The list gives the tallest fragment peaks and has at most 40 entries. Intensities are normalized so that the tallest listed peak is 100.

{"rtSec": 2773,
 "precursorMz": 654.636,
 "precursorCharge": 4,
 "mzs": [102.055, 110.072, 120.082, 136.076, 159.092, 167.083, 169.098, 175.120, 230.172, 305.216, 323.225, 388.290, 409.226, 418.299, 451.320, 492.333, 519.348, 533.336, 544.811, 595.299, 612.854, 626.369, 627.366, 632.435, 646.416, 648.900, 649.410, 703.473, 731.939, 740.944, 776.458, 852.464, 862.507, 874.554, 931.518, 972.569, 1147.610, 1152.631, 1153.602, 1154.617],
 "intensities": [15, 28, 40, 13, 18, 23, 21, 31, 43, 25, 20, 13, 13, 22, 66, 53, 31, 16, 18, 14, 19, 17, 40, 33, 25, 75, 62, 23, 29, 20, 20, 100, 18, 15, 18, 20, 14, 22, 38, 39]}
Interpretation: (+304.21)-FK(+304.21)VPSEPSALVPELSPGPR (90%)
Molecular formula: C108[13C]14H197N25[15N]4O33
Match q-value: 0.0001
Source protein: NAC-alpha domain-containing protein 1 (Nacad, Q5SWP3)
Organism: Mus musculus
Measured neutral mass: 2614.515 Da
Residues whose order the peaks leave open: F1-V3, P4-E6, P7-S8, L10-V11, P12-E13, L14-P18
Matched peaks: 102.06 imm E | 120.08 imm F | 175.12 y1 | 305.22 intact tag | 409.23 y4-NH3 | 492.33 b3^2+ | 626.37 y6 | 648.90 b6^2+ | 731.94 b8-H2O^2+ | 740.94 b8^2+ | 776.46 b9^2+ | 852.46 y8

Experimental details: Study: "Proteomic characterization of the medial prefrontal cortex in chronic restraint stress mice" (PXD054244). Sampled organism(s): Mus musculus. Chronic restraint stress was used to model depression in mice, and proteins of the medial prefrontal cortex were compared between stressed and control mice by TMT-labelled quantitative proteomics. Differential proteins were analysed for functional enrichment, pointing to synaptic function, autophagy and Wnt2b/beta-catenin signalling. Experimental condition: material: medial prefrontal cortex. Digested with trypsin. The data come from Orbitrap Fusion Lumos.